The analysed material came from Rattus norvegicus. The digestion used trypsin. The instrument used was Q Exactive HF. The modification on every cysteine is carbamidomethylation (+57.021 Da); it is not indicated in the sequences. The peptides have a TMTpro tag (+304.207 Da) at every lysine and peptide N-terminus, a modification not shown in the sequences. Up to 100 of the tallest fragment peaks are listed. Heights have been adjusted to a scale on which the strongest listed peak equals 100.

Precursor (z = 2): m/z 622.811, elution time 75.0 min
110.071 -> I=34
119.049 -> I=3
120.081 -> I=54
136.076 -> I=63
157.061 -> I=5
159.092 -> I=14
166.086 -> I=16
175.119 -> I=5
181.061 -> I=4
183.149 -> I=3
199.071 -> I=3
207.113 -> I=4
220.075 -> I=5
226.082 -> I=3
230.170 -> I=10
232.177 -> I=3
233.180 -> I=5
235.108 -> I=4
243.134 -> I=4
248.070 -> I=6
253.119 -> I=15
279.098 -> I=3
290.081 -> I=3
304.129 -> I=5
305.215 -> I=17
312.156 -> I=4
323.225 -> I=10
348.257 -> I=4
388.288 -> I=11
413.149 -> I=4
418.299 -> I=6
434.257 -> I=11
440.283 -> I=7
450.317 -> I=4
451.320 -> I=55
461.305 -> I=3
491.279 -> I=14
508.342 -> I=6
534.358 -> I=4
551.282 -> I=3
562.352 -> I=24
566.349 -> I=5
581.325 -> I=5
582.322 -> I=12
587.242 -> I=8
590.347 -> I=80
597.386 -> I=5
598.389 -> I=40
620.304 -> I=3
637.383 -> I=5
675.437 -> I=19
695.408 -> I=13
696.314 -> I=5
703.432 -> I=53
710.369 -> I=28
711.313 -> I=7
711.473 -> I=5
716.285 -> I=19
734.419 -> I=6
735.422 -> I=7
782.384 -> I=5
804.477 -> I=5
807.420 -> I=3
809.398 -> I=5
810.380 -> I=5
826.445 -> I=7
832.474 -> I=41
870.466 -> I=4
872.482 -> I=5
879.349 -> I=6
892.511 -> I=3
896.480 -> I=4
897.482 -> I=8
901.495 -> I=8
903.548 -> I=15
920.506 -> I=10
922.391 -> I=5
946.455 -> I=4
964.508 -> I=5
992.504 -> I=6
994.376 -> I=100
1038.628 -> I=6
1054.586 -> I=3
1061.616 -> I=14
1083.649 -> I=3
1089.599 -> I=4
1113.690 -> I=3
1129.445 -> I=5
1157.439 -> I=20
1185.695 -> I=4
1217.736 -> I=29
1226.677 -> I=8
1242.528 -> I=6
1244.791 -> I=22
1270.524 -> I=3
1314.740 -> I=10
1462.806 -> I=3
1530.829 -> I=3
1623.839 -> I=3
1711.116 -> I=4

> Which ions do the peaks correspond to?
y1 166.086
y2 253.119
y3 413.149
b1 434.257
b2 491.279
b3 590.347
b4 703.432
b5 832.474
b6 992.504
y2-H2O 235.108
a3 562.352
a4 675.437
a5 804.477
a6 964.508
F immonium 120.081
intact tag 305.215

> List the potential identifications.
EGVIECSF
How sure: very strong, 99%
Close rivals: none in contention

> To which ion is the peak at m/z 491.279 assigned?
m/z: 491.279 | Ion: b2 | Description: the first 2 residues (EG), charge 1+

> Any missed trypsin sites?
Missed cleavages: none.

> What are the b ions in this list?
b1, b2, b3, b4, b5 and b6.